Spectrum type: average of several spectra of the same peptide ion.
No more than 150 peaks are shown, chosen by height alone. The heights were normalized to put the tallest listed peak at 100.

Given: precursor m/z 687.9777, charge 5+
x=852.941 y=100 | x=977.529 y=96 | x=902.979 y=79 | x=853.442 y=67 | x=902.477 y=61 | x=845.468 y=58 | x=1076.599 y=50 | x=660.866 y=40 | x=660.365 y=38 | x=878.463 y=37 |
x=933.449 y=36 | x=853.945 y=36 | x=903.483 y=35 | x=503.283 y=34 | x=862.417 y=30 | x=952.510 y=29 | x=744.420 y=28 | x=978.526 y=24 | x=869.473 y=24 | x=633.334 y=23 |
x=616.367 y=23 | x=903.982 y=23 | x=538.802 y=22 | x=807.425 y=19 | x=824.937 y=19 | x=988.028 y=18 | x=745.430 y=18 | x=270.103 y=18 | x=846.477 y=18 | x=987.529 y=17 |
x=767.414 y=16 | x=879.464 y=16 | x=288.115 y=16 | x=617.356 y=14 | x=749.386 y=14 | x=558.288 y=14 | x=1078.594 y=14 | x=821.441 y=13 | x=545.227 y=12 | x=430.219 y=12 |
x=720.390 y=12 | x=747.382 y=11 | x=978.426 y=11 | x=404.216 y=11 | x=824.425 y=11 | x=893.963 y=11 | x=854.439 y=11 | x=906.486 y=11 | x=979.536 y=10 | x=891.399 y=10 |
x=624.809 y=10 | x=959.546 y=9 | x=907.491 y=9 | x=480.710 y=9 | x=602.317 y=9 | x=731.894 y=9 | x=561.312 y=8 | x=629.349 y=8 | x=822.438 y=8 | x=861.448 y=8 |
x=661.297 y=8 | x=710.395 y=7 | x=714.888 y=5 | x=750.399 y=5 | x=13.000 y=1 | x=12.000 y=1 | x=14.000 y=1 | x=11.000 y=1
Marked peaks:
270.103: internal-GET-H2O
288.115: internal-GET
538.802: b11^2
660.365: y13^2
660.866: y13^2 isotope
720.390: b7
731.894: b15^2
767.414: b16^2
821.441: b8
822.438: b8 isotope
824.425: y16^2
824.937: y16^2 isotope
852.941: y17^2
853.442: y17^2 isotope
853.945: y17^2 2nd isotope
854.439: y17^2 3rd isotope
869.473: y9
878.463: b9
879.464: b9 isotope
893.963: y18-NH3^2
902.477: y18^2
902.979: y18^2 isotope
903.483: y18^2 2nd isotope
903.982: y18^2 3rd isotope
952.510: b20^2
977.529: b10
978.526: b10 isotope
979.536: b10 2nd isotope
987.529: y20^2
988.028: y20^2 isotope
1076.599: b11
Rank 1: GILLDHATGVVVGETAVVGDNVSILHHVTLGGTGK (prob. 90%)
PTMs: none
Elemental formula: C151H251N43O48
Calculated monoisotopic mass: 3434.8522 Da
Backbone bonds with an ion: 13 of 34

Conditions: Biological source: Zea mays. The fragmentation method was CID.